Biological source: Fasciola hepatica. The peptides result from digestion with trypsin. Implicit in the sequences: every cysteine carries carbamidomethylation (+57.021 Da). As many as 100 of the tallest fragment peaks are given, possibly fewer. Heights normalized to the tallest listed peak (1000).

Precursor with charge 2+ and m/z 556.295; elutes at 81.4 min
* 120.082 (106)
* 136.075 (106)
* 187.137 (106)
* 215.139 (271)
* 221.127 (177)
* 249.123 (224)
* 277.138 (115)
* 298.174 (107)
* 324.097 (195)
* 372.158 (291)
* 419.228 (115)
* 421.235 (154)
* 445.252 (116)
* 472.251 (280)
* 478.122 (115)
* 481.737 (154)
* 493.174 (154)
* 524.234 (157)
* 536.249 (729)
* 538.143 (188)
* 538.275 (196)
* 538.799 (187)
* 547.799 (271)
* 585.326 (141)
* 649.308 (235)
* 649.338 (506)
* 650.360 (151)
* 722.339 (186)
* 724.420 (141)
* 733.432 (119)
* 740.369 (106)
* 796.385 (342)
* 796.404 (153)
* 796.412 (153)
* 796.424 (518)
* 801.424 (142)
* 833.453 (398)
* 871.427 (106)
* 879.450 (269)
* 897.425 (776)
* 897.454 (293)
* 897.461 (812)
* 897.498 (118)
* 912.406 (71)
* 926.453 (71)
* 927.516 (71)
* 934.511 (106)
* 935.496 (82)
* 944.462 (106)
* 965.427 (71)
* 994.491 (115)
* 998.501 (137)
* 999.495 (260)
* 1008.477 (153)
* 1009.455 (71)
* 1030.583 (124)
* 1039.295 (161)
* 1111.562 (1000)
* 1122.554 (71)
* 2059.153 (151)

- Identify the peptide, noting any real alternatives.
  LTTFLDVM(ox)R (firm)

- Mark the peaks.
  536.249 (y4), 649.338 (y5), 796.404 (y6), 897.454 (y7), 998.501 (y8), 215.139 (b2), 472.251 (y4-CH4SO), 833.453 (y7-CH4SO), 879.450 (y7-H2O), 298.174 (b3-H2O), 445.252 (b4-H2O), 120.082 (imm F)

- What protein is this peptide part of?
  Glutathione S-transferase omega class (D915_001421, A0A4E0RYR4), residues 201 to 209; number of other genes with the same peptide: 1.

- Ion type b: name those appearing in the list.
  b2.